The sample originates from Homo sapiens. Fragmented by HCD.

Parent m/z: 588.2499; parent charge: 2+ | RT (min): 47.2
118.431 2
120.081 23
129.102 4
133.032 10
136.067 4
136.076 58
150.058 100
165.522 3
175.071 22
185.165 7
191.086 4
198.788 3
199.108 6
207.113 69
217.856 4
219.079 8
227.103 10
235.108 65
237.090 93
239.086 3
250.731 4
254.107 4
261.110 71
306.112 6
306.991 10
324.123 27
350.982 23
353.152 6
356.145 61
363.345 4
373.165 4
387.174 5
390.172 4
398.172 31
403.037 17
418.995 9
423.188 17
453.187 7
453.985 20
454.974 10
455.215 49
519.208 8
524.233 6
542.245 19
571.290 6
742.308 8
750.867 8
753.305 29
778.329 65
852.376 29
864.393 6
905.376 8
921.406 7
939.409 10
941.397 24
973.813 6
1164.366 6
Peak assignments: 150.06 (y1 +M) | 237.09 (y2 +S) | 324.12 (y3 +S) | 423.19 (y4 +V) | 778.33 (y7 +PEE) | 941.40 (y8 +Y) | 235.11 (b2 +SF) | 398.17 (b3 +Y) | 753.31 (b6 +PEE) | 852.38 (b7 +V) | 939.41 (b8 +S) | 219.08 (y2-H2O) | 306.11 (y3-H2O) | 921.41 (b8-H2O) | 207.11 (a2) | 175.07 (internal SS) | 199.11 (internal PE-CO) | 227.10 (internal PE) | 356.15 (internal PEE) | 455.22 (internal PEEV) | 519.21 (internal YPEE) | 542.25 (internal PEEVS) | 120.08 (imm(F)) | 136.08 (imm(Y))
Candidates:
* SFYPEEVSSM	99%
Modifications: none | Chemical formula: C52H74N10O19S | Theoretical neutral mass: 1174.4852 Da | Mass error: +0.0 ppm | Matched intensity: 74% | Backbone bonds with an ion: 6 of 9 | From protein: Heat shock cognate 71 kDa protein (HSPA8, P11142) | Protein's organism: Homo sapiens | Measured neutral mass: 1174.485 Da | Order not shown by the fragments: S1-F2, P4-E6